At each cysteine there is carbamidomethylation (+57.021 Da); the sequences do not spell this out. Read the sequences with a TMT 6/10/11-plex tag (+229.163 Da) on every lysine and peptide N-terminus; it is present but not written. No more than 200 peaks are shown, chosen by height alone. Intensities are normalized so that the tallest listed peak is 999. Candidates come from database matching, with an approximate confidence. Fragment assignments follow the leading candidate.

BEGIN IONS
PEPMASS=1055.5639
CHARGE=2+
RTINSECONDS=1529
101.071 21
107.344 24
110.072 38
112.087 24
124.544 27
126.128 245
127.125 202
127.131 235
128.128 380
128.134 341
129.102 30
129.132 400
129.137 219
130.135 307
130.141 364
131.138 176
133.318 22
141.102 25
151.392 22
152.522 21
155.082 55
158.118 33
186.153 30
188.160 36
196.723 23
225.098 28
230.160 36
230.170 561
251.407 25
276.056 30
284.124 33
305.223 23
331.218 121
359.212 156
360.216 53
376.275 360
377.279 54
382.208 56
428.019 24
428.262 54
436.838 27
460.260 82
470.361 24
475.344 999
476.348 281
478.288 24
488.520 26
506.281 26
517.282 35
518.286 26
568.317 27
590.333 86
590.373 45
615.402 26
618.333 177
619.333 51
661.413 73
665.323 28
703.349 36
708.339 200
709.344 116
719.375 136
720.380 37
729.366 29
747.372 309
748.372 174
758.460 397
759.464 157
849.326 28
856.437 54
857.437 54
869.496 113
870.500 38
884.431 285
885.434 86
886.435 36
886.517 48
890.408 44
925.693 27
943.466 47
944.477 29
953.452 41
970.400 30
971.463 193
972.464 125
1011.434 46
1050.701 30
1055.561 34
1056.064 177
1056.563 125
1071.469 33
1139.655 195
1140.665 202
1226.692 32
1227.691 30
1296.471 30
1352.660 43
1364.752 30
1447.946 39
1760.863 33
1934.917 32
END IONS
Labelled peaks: 376.28 y1, 475.34 y2, 590.37 y3, 661.41 y4, 758.46 y5, 886.52 y6, 1139.66 y9, 1226.69 y10, 359.21 b1, 460.26 b2, 517.28 b3, 618.33 b4, 747.37 b5, 884.43 b6, 971.46 b7, 1352.66 b11, 869.50 y6-NH3, 729.37 b5-H2O, 953.45 b7-H2O, 331.22 a1, 590.33 a4, 719.38 a5, 856.44 a6, 943.47 a7, 1055.56 precursor^2+, 155.08 PG internal, 225.10 HS internal, 284.12 PAD internal, 382.21 PGVQ internal, 101.07 Q immonium, 110.07 H immonium, 230.17 cleaved tag, 126.13 reporter, 127.13 reporter, 127.13 reporter, 128.13 reporter, 128.13 reporter, 129.13 reporter, 129.14 reporter, 130.14 reporter, 130.14 reporter, 131.14 reporter, 360.22 b1 M+1, 377.28 y1 M+1, 476.35 y2 M+1, 619.33 b4 M+1, 720.38 a5 M+1, 748.37 b5 M+1, 759.46 y5 M+1, 857.44 a6 M+1, 870.50 y6-NH3 M+1, 885.43 b6 M+1, 886.44 b6 M+2, 944.48 a7 M+1, 972.46 b7 M+1, 1140.67 y9 M+1, 1227.69 y10 M+1
Call: ETGTEHSPGVQPADVK (99%)
Modified residues: only the fixed ones | Formula: C85[13C]8H150N22[15N]2O31 | Calculated mass: 2109.1108 Da | Matched intensity: 84% | Cleavages seen: 13 of 15 | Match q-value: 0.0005 | Species: Mus musculus | Observed mass: 2109.113 Da

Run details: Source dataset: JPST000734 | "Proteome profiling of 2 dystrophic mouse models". The origin of the sample is Mus musculus. Sample conditions: strain: C57BL/6 background; material: tibialis anterior muscle; health: mixed: healthy and Duchenne muscular dystrophy models; multiplexed genotypes: wild type, mdx, mdx52 (3 mice each); fraction: IEF fraction 52. Proteolytic enzyme: trypsin. Instrument: Q Exactive; fragmentation: HCD.